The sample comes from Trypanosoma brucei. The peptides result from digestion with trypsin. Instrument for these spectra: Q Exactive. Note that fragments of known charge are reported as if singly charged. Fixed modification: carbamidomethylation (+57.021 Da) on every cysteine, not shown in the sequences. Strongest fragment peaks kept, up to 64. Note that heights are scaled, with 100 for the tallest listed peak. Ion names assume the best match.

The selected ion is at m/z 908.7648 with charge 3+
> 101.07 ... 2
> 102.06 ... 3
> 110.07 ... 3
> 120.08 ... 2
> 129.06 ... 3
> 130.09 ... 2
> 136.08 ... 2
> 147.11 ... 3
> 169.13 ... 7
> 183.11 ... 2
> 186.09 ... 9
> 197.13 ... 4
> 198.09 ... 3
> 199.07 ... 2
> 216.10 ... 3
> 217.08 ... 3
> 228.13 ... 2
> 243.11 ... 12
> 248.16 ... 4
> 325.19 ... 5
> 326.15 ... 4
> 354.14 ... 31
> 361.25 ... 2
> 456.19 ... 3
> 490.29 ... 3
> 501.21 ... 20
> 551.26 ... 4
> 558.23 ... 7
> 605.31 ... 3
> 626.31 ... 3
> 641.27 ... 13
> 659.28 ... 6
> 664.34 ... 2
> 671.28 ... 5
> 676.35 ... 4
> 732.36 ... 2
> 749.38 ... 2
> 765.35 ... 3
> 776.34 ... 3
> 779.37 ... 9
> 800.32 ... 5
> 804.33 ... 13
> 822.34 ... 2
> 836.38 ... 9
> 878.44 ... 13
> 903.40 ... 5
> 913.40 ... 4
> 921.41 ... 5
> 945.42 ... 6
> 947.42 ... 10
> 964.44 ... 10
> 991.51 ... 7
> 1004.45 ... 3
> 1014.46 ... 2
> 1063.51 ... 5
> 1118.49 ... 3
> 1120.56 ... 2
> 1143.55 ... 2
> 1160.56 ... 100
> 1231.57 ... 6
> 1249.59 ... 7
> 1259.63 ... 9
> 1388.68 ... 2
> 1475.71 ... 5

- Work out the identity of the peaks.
  147.11 = y(1) | 248.16 = y(2) | 361.25 = y(3) | 490.29 = y(4) | 605.31 = y(5) | 676.35 = y(6) | 836.38 = y(7) | 964.44 = y(8) | 1063.51 = y(9) | 1160.56 = y(10) | 1259.63 = y(11) | 1388.68 = y(12) | 1475.71 = y(13) | 354.14 = b(4) | 501.21 = b(5) | 558.23 = b(6) | 659.28 = b(7) | 822.34 = b(8) | 921.41 = b(9) | 1249.59 = b(12) | 130.09 = y(1)-NH3 | 947.42 = y(8)-NH3 | 1143.55 = y(10)-NH3 | 641.27 = b(7)-H2O | 804.33 = b(8)-H2O | 903.40 = b(9)-H2O | 1004.45 = b(10)-H2O | 1118.49 = b(11)-H2O | 1231.57 = b(12)-H2O | 198.09 = a(3) | 326.15 = a(4) | 169.13 = internal-VP-CO | 186.09 = internal-GQ | 197.13 = internal-VP | 199.07 = internal-SE-H2O | 216.10 = internal-TN | 217.08 = internal-SE | 228.13 = internal-NL | 243.11 = internal-GGQ | 325.19 = internal-PVQ | 671.28 = internal-PVQCAD | 101.07 = imm(Q) | 102.06 = imm(E) | 120.08 = imm(F) | 136.08 = imm(Y)

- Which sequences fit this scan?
  [-17.0265]-QGGQFGTYVTNLSEVPVQCADEITK
Est. probability: 99%

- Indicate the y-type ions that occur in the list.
  y1, y2, y3, y4, y5, y6, y7, y8, y9, y10, y11, y12 and y13.

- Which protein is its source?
  Kinesin-like protein (Tb10.61.1750, Q388B7), residues 643 to 667.

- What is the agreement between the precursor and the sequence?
  That is an error of -0.8 ppm, since the calculated m/z is 908.7656.